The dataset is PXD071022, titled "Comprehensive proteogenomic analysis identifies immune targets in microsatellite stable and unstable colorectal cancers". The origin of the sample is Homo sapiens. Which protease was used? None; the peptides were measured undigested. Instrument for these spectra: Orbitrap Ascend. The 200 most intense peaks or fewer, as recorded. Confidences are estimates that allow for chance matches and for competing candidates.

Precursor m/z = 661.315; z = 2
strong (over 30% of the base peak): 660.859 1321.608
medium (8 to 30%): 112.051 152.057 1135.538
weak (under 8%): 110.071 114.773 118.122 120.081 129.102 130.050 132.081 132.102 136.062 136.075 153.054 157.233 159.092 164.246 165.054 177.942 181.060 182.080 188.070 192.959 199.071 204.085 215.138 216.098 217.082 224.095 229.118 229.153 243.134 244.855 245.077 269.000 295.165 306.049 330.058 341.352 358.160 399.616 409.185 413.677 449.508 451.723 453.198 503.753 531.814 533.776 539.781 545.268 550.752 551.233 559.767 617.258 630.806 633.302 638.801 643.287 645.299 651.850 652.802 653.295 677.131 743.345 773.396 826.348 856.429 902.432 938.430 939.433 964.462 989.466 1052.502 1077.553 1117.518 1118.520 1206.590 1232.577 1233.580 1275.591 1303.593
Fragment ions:
964.462,y7
1077.553,y8
1206.590,y9
245.077,b2
358.160,b3
645.299,b5
773.396,b6
902.432,b7
451.723,b7^2+
989.466,b8
1117.518,b9
550.752,b9-17^2+
217.082,a2
652.802,precursor-17^2+
1321.608,precursor
159.092,imm(W)
1118.520,b9 iso1
Best candidate: DELMRKESQW [99%]
Modified residues: none | Bond coverage: 8 of 9 | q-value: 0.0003 | Protein: Centrosome-associated protein CEP250 (CEP250, Q9BV73) | Protein positions: 150-159 | Organism: Homo sapiens | Precursor neutral mass: 1320.615 Da